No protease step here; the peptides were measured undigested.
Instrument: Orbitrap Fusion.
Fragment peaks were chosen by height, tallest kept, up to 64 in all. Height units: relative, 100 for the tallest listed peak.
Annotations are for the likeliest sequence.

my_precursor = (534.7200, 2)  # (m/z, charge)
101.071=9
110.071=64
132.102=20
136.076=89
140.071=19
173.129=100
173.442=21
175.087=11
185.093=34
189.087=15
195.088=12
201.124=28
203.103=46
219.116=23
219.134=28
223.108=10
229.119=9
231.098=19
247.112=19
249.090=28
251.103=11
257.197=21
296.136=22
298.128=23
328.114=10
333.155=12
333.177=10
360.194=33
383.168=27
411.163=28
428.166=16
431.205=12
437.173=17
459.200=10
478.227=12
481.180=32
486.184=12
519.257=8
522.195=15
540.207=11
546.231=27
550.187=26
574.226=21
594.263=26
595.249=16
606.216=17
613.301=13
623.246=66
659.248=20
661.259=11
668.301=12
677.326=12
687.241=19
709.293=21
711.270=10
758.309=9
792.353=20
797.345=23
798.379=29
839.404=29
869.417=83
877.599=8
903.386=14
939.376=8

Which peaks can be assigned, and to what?
132.102	y1 +I
219.134	y2 +S
519.257	y4 +HY
677.326	y6 +TG
792.353	y7 +D
550.187	b5
687.241	b6 +H
201.124	y2-H2O
903.386	y8-H2O
328.114	b3-CH4SO
486.184	b5-CH4SO
623.246	b6-CH4SO
249.090	a2
659.248	a6
296.136	TGH internal
411.163	DTGH internal
459.200	TGHY internal
110.071	Imm-H
136.076	Imm-Y

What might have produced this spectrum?
M(+15.99)EDTGHYSI 99%